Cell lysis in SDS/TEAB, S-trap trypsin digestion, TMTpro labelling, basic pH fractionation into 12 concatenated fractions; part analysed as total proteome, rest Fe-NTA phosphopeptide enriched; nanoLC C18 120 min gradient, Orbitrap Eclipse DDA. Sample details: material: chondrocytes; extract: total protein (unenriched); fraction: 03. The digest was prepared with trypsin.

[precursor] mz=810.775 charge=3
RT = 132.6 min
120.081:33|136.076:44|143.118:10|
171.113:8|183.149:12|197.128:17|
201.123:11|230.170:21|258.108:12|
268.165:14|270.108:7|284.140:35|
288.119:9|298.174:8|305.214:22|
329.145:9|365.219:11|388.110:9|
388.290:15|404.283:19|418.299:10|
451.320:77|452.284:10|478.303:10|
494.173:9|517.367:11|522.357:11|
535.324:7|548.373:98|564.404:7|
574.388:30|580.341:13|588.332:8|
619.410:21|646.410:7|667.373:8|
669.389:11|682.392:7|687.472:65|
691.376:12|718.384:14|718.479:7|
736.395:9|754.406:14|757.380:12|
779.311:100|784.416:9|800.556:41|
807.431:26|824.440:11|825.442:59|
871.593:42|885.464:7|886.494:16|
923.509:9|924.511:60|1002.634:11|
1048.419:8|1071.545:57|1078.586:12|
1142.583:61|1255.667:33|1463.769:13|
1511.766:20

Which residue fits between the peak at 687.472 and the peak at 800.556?
Gap: 113.084 | Match: leucine or isoleucine (L/I) | Residue mass: 113.084

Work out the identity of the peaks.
{"y1": 451.320, "y2": 669.389, "y3": 784.416, "y4": 885.464, "b1": 404.283, "b2": 517.367, "b3": 574.388, "b4": 687.472, "b5": 800.556, "b6": 871.593, "b7": 1002.634, "int GET-H2O": 270.108, "int GET": 288.119, "whole tag": 305.214}

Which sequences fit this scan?
[TMTpro]-VLGILAMIDEGETDW[Dioxidation]K[TMTpro]
Chance of being right: 90%
Other possibilities: none found

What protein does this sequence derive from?
Inorganic pyrophosphatase (Ppa1, Q9D819), residues 140 to 155.

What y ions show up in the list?
y1, y2, y3 and y4.

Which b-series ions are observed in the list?
b1, b2, b3, b4, b5, b6 and b7.